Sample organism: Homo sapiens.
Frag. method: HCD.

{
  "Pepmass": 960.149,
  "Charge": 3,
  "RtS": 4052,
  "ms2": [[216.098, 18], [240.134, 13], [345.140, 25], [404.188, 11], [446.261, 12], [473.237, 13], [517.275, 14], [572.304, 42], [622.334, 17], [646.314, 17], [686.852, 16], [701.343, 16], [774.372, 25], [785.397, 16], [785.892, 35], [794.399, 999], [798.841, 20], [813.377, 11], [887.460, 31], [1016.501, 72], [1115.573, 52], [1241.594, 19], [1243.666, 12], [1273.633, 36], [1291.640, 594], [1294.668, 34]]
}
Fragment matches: y3 (404.188), y4 (517.275), y5 (646.314), y6 (774.372), y7 (887.460), y8 (1016.501), y9 (1115.573), y10 (1243.666), y10++ (622.334), y11++ (686.852), y13++ (794.399), b22++ (1294.668), y13-H2O++ (785.397), y13-NH3++ (785.892), b11-NH3 (1273.633), internal NT (216.098), internal NTE (345.140), internal TNEK (473.237)
Possible sequences:
1. DAINTEFKNTRTNEKVELQELNDR as its M+1 isotope (very low, 35%)
2. DAINTEFKNTRTN[+0.9840]EKVELQELNDR (very low, 25%)
3. DAIN[+0.9840]TEFKNTRTNEKVELQELNDR (very low, 15%)
4. DAINTEFKN[+0.9840]TRTNEKVELQELNDR (very low, 10%)
Taxon: Homo sapiens